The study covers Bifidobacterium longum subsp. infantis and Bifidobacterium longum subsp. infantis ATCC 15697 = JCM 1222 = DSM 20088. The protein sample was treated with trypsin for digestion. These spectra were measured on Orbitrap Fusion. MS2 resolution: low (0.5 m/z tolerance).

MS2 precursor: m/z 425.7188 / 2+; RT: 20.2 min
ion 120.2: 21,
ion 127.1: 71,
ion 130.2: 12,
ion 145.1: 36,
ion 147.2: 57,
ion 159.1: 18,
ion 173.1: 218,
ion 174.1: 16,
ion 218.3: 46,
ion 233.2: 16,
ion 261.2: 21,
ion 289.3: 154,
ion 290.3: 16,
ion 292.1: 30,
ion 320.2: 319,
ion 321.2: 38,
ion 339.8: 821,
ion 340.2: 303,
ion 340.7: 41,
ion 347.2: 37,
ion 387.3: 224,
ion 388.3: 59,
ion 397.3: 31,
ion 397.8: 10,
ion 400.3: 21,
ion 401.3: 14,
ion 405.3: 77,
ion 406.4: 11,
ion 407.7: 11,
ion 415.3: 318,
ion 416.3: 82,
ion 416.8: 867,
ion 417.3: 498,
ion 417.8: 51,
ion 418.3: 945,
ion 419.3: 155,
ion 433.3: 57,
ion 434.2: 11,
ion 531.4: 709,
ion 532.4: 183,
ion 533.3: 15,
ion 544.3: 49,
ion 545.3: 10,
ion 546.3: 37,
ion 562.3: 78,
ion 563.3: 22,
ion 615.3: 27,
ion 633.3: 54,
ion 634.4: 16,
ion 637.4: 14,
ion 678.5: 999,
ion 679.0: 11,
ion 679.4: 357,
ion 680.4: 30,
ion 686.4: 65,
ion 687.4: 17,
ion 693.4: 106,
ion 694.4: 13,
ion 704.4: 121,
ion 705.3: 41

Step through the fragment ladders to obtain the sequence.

In neutral form, the 2+ precursor at m/z 425.7188 has a mass of 849.423 Da.

y series, reading in from the C-terminus, initial value water plus a proton (19.018):
y1 147.2: +128.2 = K/Q
y2 218.3: +71.1 = A
y3 289.3: +71.0 = A
y4 418.3: +129.0 = E
y5 531.4: +113.1 = L/I
y6 678.5: +147.1 = F
Between the last y ion and the whole peptide (MH+): 171.9 = a mass that would fit A + T, or D + G

Here is the b series, read from the N-terminus and starting from a proton (1.007):
b2 173.1: +172.1 = a mass that would fit A + T, or D + G
b3 320.2: +147.1 = F
b4 433.3: +113.1 = L/I
b5 562.3: +129.0 = E
b6 633.3: +71.0 = A
b7 704.4: +71.1 = A
Step from the final b ion to the whole peptide (MH+ - H2O): 128.0 = K/Q

That gives <172.1>FLEAA(K/Q); these steps do not settle the rest. L stands for leucine or isoleucine, which have the same mass.

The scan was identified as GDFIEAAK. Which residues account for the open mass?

- GD: calculated 172.048, observed 172.1
Peptide mass: 849.423 Da (calculated).

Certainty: 99%
Peak assignments: 678.5 (y6), 418.3 (y4), 416.8 (parent-H2O^2), 339.8 (y6^2), 531.4 (y5), 320.2 (b3), 415.3 (b4-H2O), 173.1 (b2), 532.4 (y5 iso1), 419.3 (y4 iso1), 289.3 (y3), 704.4 (b7), 416.3 (b4-H2O iso1), 562.3 (b5), 405.3 (a4), 686.4 (b7-H2O), 433.3 (b4), 147.2 (y1), 633.3 (b6), 544.3 (b5-H2O), 218.3 (y2), 705.3 (b7 iso1), 145.1 (a2), 397.3 (y7^2), 292.1 (a3), 615.3 (b6-H2O), 563.3 (b5 iso1), 400.3 (y4-H2O), 120.2 (imm(F)), 687.4 (b7-H2O iso1), 634.4 (b6 iso1), 434.2 (b4 iso1), 545.3 (b5-H2O iso1)